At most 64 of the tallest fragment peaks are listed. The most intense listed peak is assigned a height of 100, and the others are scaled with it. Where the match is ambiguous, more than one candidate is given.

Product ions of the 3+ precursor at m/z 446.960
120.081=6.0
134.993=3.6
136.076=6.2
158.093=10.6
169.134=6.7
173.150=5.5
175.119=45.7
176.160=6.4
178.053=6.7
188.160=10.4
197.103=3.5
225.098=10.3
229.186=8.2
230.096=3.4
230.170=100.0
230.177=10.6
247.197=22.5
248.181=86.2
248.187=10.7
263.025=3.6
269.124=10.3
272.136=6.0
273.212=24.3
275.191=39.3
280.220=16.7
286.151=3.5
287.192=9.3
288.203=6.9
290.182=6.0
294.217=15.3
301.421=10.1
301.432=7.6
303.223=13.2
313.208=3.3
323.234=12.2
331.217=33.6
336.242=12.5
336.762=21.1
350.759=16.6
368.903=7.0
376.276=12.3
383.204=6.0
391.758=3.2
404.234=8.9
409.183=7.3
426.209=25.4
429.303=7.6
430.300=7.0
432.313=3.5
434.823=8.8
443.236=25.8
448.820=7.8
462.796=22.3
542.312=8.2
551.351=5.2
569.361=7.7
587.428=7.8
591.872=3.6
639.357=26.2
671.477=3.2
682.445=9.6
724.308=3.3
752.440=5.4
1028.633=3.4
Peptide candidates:
1) (+229.16)-K(+229.16)IPVPGNR (confident)
Matched intensity: 35%
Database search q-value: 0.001
From protein: RNA-binding protein PNO1 (Pno1, Q9CPS7)
Organism: Mus musculus
Stretches of unproven order: P3-V4, P5-N7
Assignments:
120.081=6.0 <unassigned>
134.993=3.6 <unassigned>
136.076=6.2 <unassigned>
158.093=10.6 <y1-NH3>
169.134=6.7 <unassigned>
173.150=5.5 <unassigned>
175.119=45.7 <y1>
176.160=6.4 <unassigned>
178.053=6.7 <unassigned>
188.160=10.4 <unassigned>
197.103=3.5 <unassigned>
225.098=10.3 <unassigned>
229.186=8.2 <unassigned>
230.096=3.4 <unassigned>
230.170=100.0 <intact tag>
230.177=10.6 <unassigned>
247.197=22.5 <unassigned>
248.181=86.2 <unassigned>
248.187=10.7 <unassigned>
263.025=3.6 <unassigned>
269.124=10.3 <internal-PGN>
272.136=6.0 <y2-NH3>
273.212=24.3 <unassigned>
275.191=39.3 <unassigned>
280.220=16.7 <unassigned>
286.151=3.5 <unassigned>
287.192=9.3 <unassigned>
288.203=6.9 <unassigned>
290.182=6.0 <unassigned>
294.217=15.3 <b1²⁺>
301.421=10.1 <unassigned>
301.432=7.6 <unassigned>
303.223=13.2 <unassigned>
313.208=3.3 <unassigned>
323.234=12.2 <unassigned>
331.217=33.6 <unassigned>
336.242=12.5 <unassigned>
336.762=21.1 <unassigned>
350.759=16.6 <b2²⁺>
368.903=7.0 <unassigned>
376.276=12.3 <unassigned>
383.204=6.0 <unassigned>
391.758=3.2 <unassigned>
404.234=8.9 <unassigned>
409.183=7.3 <unassigned>
426.209=25.4 <y4-NH3>
429.303=7.6 <unassigned>
430.300=7.0 <unassigned>
432.313=3.5 <unassigned>
434.823=8.8 <unassigned>
443.236=25.8 <y4>
448.820=7.8 <b4²⁺>
462.796=22.3 <unassigned>
542.312=8.2 <unassigned>
551.351=5.2 <unassigned>
569.361=7.7 <unassigned>
587.428=7.8 <b1>
591.872=3.6 <unassigned>
639.357=26.2 <y6>
671.477=3.2 <unassigned>
682.445=9.6 <unassigned>
724.308=3.3 <unassigned>
752.440=5.4 <y7>
1028.633=3.4 <unassigned>

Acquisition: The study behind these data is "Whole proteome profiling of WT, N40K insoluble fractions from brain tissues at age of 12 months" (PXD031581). The sample comes from Mus musculus. Conditions of this sample: run type: fraction series; material: hippocampus; time: 12 months of age; extract: RIPA-insoluble fraction (8 M urea, 2% SDS); tmt mix: wild type and N40K transgenic; fraction: 28. Digestion: trypsin. The mass spectrometer used was Q Exactive HF, with HCD as the fragmentation method.